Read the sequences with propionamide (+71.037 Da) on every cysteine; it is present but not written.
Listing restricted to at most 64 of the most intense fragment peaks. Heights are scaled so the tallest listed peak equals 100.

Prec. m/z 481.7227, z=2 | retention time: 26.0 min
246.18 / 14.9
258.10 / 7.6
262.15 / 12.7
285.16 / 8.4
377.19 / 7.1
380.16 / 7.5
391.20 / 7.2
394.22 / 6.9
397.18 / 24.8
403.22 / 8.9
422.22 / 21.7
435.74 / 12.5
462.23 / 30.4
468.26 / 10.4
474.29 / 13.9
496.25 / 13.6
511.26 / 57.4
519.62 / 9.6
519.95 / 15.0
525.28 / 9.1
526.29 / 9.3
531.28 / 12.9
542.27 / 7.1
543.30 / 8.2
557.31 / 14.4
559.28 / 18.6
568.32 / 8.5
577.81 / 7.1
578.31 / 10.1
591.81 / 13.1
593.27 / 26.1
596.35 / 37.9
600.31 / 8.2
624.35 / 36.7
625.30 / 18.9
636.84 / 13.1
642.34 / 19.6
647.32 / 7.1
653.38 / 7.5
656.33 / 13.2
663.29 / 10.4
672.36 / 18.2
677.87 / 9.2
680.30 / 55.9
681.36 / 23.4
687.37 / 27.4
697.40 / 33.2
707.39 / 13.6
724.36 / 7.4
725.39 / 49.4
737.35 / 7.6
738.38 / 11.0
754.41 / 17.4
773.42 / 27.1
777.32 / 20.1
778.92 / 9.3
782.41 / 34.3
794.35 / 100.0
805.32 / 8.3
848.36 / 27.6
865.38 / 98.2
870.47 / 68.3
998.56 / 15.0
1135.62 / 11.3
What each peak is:
262.15  y2 +SR
391.20  y3 +E
462.23  y4 +A
593.27  y5 +M
680.30  y6 +S
794.35  y7 +N
865.38  y8 +A
777.32  y7-NH3
848.36  y8-NH3
First choice: PANSMAESR (prob. 0.99)
Modifications: none; Elemental formula: C37H63N13O15S; Calculated monoisotopic mass: 961.4287 Da; Precursor error: +2.2 ppm; Matched intensity: 29%; Bonds covered: 7 of 8; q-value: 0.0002; Cleavage: one end was not made by the enzyme; Order not shown by the fragments: S8-R9

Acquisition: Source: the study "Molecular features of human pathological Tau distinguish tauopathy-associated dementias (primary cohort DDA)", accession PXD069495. The sample is from Homo sapiens. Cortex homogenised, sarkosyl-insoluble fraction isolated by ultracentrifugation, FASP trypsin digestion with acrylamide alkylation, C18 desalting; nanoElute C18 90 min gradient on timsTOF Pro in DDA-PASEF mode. Sample details: material: cerebral cortex; clinical group: Alzheimer disease; extract: sarkosyl-insoluble fraction. Digestion was done with trypsin. The instrument used was timsTOF Pro.